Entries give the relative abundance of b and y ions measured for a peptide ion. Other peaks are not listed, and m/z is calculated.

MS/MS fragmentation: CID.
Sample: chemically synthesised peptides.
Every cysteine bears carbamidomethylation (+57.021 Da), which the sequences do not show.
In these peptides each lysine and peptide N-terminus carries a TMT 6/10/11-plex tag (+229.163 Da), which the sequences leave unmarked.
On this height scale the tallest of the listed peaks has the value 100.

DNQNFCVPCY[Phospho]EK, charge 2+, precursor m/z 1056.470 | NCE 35
345.197 5 b1+
376.276 6 y1+
459.240 2 b2+
505.318 2 y2+
587.299 2 b3+
701.342 8 b4+
748.348 2 y3+
848.410 11 b5+
884.375 2 y11++
908.379 4 y4+
1005.431 76 y5+
1008.441 100 b6+
1104.500 8 y6+
1107.509 47 b7+
1204.562 1 b8+
1264.531 2 y7+
1364.593 1 b9+
1411.599 5 y8+
1525.642 3 y9+
1736.665 4 b11+
1767.743 6 y11+

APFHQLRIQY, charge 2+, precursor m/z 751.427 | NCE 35
301.207 32 b1+
398.260 2 b2+
405.727 7 b5++
423.224 1 y3+
462.269 5 b6++
479.267 7 y7++
540.319 27 b7++
545.328 8 b3+
552.801 1 y8++
579.325 10 y4+
596.861 11 b8++
601.327 17 y9++
660.891 67 b9++
682.387 12 b4+
692.409 10 y5+
810.446 9 b5+
820.468 16 y6+
923.530 7 b6+
957.526 13 y7+
1079.631 1 b7+
1104.595 3 y8+
1192.715 1 b8+
1201.648 100 y9+

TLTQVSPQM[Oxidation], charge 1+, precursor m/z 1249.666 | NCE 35
391.165 2 y3+
444.302 4 b2+
478.197 2 y4+
545.350 7 b3+
673.408 31 b4+
772.477 62 b5+
806.371 1 y7+
859.509 100 b6+
919.455 1 y8+
956.561 2 b7+
1084.620 25 b8+

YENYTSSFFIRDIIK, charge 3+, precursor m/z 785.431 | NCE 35
359.239 4 y4++
376.276 50 y1+
393.234 13 b1+
437.290 6 y5++
489.360 44 y2+
493.832 9 y6++
522.276 30 b2+
567.366 9 y7++
602.444 57 y3+
636.319 19 b3+
640.900 7 y8++
717.471 41 y4+
727.932 15 y10++
778.456 17 y11++
799.382 20 b4+
819.412 30 b11++
859.988 17 y12++
873.572 4 y5+
876.925 100 b12++
900.430 17 b5+
917.009 70 y13++
933.467 17 b13++
981.530 61 y14++
986.656 4 y6+
987.462 9 b6+
990.009 28 b14++
1074.494 11 b7+
1133.724 4 y7+
1221.562 15 b8+
1368.631 15 b9+
1454.857 4 y10+
1481.715 6 b10+

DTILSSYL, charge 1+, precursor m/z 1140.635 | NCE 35
345.197 4 b1+
446.245 9 b2+
559.329 21 b3+
672.413 16 b4+
759.445 11 b5+
846.477 11 b6+
1009.540 100 b7+

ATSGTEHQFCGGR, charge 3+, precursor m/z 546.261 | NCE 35
175.119 4 y1+
225.100 1 y4++
232.140 1 y2+
289.162 13 y3+
301.207 3 b1+
362.663 2 y6++
402.255 7 b2+
431.193 65 y7++
449.193 38 y4+
457.232 55 b7++
489.287 20 b3+
495.714 7 y8++
521.262 100 b8++
574.749 6 y10++
594.796 25 b9++
596.261 82 y5+
618.265 5 y11++
647.356 12 b5+
674.811 5 b10++
703.322 4 b11++
724.320 59 y6+
731.833 10 b12++
776.399 75 b6+
861.378 13 y7+
913.458 7 b7+

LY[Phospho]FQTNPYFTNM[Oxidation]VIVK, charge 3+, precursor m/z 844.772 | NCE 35
343.254 10 b1+
344.252 2 y4++
376.276 80 y1+
417.770 4 y5++
475.344 67 y2+
525.315 8 y7++
586.284 8 b2+
588.428 62 y3+
598.849 11 y8++
680.381 6 y9++
687.497 32 y4+
728.907 100 y10++
733.352 22 b3+
785.929 14 y11++
834.532 20 y5+
836.453 20 y12++
861.411 9 b4+
900.482 6 y13++
948.575 11 y6+
962.459 9 b5+
974.016 21 y14++
1049.623 20 y7+
1076.502 100 b6+
1095.531 2 y15++
1173.554 2 b7+
1196.691 11 y8+
1336.618 19 b8+
1359.754 6 y9+
1483.686 25 b9+
1698.777 2 b11+

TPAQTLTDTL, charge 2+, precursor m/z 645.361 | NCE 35
233.150 9 y2+
331.218 23 b1+
348.177 9 y3+
449.224 18 y4+
499.308 9 b3+
562.308 9 y5+
627.366 100 b4+
663.356 9 y6+
728.414 14 b5+
791.415 5 y7+
841.498 64 b6+
942.546 32 b7+
959.504 23 y9+
1057.573 27 b8+

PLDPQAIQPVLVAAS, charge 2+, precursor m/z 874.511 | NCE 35
347.193 2 y4+
440.307 2 b2+
460.277 2 y5+
555.334 14 b3+
656.398 24 y7+
780.445 7 b5+
784.456 29 y8+
851.482 12 b6+
964.567 62 b7+
1092.625 100 b8+
1193.689 5 y12+
1288.746 10 b10+
1308.716 2 y13+
1401.830 10 b11+
1500.899 5 b12+

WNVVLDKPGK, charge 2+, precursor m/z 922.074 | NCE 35
376.276 6 y1+
416.250 5 b1+
433.297 2 y2+
501.821 1 y5++
530.292 34 b2+
558.363 2 y6++
629.361 17 b3+
657.403 7 b7++
705.929 2 b8++
714.453 4 y9++
728.429 20 b4+
734.440 2 b9++
841.513 13 b5+
887.608 100 y4+
956.540 87 b6+
1002.635 13 y5+
1115.719 17 y6+
1214.787 16 y7+
1313.856 29 y8+
1410.851 1 b8+
1427.899 10 y9+
1467.872 2 b9+

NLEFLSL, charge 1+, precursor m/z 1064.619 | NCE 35
344.213 6 b1+
457.297 9 b2+
586.340 45 b3+
733.408 71 b4+
846.492 100 b5+
933.524 60 b6+

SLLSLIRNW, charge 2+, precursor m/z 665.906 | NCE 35
205.097 4 y1+
317.202 21 b1+
319.140 8 y2+
394.724 2 y6++
430.286 28 b2+
451.266 2 y7++
475.241 12 y3+
506.839 100 b7++
507.808 4 y8++
543.370 33 b3+
563.861 60 b8++
588.325 16 y4+
630.402 29 b4+
701.409 10 y5+
743.486 44 b5+
788.441 38 y6+
856.570 35 b6+
901.525 30 y7+
1012.672 4 b7+
1014.609 20 y8+
1126.715 5 b8+